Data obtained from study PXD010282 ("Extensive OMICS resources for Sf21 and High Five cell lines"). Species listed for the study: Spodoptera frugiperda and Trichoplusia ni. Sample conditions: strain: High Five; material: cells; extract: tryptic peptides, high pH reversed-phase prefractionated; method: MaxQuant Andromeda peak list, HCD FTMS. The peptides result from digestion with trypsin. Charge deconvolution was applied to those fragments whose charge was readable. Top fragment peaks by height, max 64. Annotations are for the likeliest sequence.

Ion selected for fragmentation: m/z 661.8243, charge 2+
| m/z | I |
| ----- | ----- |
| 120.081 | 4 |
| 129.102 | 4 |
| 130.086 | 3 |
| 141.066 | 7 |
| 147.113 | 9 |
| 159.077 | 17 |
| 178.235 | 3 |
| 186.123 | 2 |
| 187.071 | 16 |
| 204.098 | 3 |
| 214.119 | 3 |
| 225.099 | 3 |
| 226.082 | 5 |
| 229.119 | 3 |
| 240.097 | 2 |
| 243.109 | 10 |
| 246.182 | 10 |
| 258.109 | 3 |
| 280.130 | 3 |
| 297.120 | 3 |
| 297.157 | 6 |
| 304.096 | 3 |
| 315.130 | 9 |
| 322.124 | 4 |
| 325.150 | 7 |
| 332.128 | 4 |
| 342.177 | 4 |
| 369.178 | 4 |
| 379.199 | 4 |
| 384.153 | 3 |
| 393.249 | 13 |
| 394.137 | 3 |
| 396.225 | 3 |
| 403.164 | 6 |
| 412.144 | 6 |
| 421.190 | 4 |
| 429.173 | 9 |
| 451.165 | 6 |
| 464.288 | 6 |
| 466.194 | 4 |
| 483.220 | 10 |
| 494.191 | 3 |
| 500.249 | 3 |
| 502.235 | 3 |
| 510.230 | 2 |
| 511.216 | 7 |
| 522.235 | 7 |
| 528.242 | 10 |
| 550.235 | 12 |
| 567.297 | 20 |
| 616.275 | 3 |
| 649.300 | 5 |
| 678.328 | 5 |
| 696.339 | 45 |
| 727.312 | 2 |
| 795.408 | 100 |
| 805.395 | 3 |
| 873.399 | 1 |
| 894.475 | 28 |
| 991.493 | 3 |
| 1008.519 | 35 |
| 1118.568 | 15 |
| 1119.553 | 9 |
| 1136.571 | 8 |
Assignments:
y1+: 147.113
y2+: 246.182
y3+: 393.249
y4+: 464.288
y5+: 567.297
y6+: 696.339
y7+: 795.408
y8+: 894.475
y9+: 1008.519
y10+: 1136.571
b2+: 187.071
b3+: 315.130
b4+: 429.173
b5+: 528.242
y1-H2O+: 129.102
y1-NH3+: 130.086
y6-H2O+: 678.328
y9-NH3+: 991.493
y10-H2O+: 1118.568
y10-NH3+: 1119.553
b3-H2O+: 297.120
b4-NH3+: 412.144
b5-H2O+: 510.230
b5-NH3+: 511.216
a2+: 159.077
a5+: 500.249
int(NV-CO): 186.123
int(NV): 214.119
int(VE): 229.119
int(EQ-H2O): 240.097
int(QN): 243.109
int(EQ): 258.109
int(ECA): 304.096
int(CAF): 322.124
int(VEC): 332.128
int(QNV): 342.177
int(VECA): 403.164
int(CAFV): 421.190
int(ECAF): 451.165
imm. F: 120.081
Ranking:
  GEQNVVECAFVK, 0.99
Modifications: none | Molecular formula: C57H91N15O19S | Calculated monoisotopic mass: 1321.6336 Da | Bond coverage: 10 of 11 | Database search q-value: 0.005 | Protein's organism: Trichoplusia ni | Residues the ladder does not order: G1-E2